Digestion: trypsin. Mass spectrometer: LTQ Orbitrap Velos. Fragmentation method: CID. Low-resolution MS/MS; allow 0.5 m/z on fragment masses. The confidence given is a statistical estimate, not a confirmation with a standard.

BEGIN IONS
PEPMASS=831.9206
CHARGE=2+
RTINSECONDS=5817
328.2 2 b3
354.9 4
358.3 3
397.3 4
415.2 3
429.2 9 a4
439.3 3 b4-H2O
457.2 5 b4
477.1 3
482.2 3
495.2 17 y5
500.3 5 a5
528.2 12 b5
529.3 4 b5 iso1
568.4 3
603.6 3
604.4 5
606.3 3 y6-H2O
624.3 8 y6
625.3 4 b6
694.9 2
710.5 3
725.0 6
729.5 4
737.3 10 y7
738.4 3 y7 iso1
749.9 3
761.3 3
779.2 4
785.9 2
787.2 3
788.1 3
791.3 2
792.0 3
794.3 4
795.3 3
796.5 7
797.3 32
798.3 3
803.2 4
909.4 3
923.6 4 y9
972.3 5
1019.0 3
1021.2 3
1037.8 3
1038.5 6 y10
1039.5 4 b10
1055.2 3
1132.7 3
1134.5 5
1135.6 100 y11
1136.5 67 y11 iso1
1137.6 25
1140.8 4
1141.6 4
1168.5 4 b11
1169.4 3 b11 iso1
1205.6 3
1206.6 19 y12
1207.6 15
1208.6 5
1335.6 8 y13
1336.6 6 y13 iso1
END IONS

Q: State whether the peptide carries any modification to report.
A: Yes, as follows: a heavy SILAC label on K16.

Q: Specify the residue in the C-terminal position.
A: Lysine, K.

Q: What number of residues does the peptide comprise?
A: Residues: 16.

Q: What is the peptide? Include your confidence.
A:
#1 VDIEAPDVSLEGPEGK[Label:13C(6)15N(2)]	99%

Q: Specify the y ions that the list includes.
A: y5, y6, y7, y9, y10, y11, y12 and y13.

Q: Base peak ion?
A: The ion y11 gives the peak at m/z 1135.6; it corresponds to the last 11 residues (PDVSLEGPEGK), charge 1+.

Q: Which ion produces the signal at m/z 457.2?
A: The peak at m/z 457.2 belongs to b4, i.e. the first 4 residues (VDIE), charge 1+.